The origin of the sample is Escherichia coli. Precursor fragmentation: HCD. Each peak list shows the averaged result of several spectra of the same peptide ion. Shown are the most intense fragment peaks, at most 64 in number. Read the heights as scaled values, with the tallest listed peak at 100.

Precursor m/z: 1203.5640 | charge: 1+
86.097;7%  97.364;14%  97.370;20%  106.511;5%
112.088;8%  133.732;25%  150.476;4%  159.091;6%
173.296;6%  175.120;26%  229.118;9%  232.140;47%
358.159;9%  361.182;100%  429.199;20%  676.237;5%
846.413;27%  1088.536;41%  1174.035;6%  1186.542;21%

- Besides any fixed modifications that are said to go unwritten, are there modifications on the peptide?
  Modifications to report: none.

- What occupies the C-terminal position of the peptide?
  R = arginine.

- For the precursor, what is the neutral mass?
  Subtract 1.00728 from the m/z and multiply the result by 1: 1202.557 Da.

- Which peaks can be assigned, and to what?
  * 175.120 = y1
* 232.140 = y2
* 361.182 = y3
* 846.413 = y7
* 1088.536 = y9
* 229.118 = b2
* 358.159 = b3
* 429.199 = b4
* 1186.542 = precursor-17
* 86.097 = L/I immonium
* 112.088 = R-17 immonium
* 159.091 = W immonium

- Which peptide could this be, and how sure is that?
  * DIEAWLDEGR [99%]

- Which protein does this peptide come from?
  dCTP deaminase (dcd, P28248), residues 7 to 16.

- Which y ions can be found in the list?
  y1, y2, y3, y7 and y9.